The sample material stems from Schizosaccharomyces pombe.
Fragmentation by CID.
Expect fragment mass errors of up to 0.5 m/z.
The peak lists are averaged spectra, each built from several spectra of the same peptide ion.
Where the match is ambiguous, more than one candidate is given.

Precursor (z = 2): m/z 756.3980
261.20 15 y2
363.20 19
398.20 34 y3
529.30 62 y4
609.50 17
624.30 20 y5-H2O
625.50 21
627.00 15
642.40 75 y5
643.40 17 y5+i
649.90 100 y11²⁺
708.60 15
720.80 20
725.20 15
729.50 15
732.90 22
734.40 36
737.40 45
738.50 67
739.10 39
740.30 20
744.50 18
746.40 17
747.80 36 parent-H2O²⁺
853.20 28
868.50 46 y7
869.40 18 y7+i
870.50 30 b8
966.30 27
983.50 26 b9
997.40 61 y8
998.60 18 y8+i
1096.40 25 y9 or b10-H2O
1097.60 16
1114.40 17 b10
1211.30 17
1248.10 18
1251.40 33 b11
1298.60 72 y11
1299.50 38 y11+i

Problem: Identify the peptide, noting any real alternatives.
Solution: NVSDVELLLMHNK 99%

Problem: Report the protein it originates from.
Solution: Large ribosomal subunit protein eL32A (rpl3202, P79015), residues 75 to 87; it is shared, with other genes numbering 1.